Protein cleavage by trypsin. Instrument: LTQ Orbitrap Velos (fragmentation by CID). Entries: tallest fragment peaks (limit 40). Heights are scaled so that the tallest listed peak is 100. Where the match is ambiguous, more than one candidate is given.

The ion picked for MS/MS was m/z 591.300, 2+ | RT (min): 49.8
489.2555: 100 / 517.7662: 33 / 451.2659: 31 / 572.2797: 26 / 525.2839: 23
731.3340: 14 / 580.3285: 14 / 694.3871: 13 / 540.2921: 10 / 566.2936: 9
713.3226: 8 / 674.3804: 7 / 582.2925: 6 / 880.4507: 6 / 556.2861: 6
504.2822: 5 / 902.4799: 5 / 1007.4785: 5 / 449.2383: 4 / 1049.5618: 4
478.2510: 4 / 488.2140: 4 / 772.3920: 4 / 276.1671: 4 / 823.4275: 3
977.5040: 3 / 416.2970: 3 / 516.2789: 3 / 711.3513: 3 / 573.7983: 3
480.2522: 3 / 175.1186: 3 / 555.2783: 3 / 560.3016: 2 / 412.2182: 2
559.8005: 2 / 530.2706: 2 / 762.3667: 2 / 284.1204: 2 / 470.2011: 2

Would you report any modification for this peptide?
No, none.

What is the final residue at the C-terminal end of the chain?
The residue is arginine (R).

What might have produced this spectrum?
- FGPGEKDLYR, 99%

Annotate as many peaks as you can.
175.1186: y1
412.2182: y6(2+)
451.2659: y3
470.2011: b5-H2O
480.2522: y8-H2O(2+)
488.2140: b5
489.2555: y8(2+)
517.7662: y9(2+)
566.2936: y4
582.2925: precursor-H2O(2+)
694.3871: y5
713.3226: b7-H2O
731.3340: b7
823.4275: y6
880.4507: y7
977.5040: y8
1007.4785: b9

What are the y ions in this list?
y1, y3, y4, y5, y6, y7, y8 and y9.

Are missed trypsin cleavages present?
1, located after K6.